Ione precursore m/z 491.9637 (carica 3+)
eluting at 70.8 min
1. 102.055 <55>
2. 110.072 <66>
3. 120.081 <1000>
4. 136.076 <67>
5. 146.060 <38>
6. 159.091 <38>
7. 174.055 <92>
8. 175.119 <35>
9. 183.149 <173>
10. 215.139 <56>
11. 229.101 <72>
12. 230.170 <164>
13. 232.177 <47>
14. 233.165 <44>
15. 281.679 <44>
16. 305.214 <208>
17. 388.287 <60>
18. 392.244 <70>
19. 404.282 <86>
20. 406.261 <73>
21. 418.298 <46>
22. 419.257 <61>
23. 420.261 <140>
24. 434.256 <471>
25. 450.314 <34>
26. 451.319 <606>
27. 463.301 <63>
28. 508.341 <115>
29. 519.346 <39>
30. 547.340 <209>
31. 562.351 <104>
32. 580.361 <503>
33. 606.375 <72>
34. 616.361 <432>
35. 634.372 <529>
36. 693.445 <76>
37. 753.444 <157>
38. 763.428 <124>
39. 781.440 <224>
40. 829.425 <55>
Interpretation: [TMTpro]-ELSFIEK[TMTpro]
P(correct): 99%
PTMs: a TMTpro tag on the N-terminus and a TMTpro tag on K7 | Molecular formula: C56[13C]14H114N10[15N]4O19 | Calculated mass: 1472.8736 Da | Mass error: -2.9 ppm | Matched intensity: 75% | Cleavages seen: 6 of 6
Annotated peaks: immonium E at 102.055 | immonium F at 120.081 | y2-H2O 2+ at 281.679 | cleaved tag at 305.214 | a1 at 406.261 | b1 at 434.256 | y1 at 451.319 | a2 at 519.346 | b2 at 547.340 | y2-H2O at 562.351 | y2 at 580.361 | a3 at 606.375 | b3-H2O at 616.361 | b3 at 634.372 | y3 at 693.445 | a4 at 753.444 | b4-H2O at 763.428 | b4 at 781.440

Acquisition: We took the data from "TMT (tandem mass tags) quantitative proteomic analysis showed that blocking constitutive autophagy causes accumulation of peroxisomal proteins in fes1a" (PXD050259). Sample species: Arabidopsis thaliana. Sample details: material: seedlings; medium: MS solid medium. Peptides were generated by digestion with trypsin. How were the spectra acquired? On Q Exactive HF, using HCD.